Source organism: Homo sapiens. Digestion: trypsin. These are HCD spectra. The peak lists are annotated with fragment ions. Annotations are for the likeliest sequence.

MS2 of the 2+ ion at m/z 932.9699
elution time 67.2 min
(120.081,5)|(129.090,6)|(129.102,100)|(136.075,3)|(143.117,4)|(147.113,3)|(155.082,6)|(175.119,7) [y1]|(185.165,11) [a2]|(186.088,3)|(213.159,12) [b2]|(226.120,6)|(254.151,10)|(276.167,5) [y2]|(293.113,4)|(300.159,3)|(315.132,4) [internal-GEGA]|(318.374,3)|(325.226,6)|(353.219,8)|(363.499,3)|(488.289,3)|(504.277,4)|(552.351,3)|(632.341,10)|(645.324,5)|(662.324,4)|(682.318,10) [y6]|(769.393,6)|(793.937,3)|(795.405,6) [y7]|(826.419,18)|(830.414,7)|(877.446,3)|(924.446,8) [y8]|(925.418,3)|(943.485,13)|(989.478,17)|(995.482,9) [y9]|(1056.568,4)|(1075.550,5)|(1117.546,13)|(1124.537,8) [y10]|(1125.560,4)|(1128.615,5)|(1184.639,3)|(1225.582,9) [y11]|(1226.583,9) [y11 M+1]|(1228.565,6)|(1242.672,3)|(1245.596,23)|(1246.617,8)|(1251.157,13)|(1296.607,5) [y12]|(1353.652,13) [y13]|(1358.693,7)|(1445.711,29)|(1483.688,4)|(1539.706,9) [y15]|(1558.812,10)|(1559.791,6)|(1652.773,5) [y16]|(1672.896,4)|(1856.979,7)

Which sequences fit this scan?
* LVLGEGATEAEISMTSTR - 0.99

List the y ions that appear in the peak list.
y1, y2, y6, y7, y8, y9, y10, y11, y12, y13, y15 and y16.

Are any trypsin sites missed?
Zero missed sites.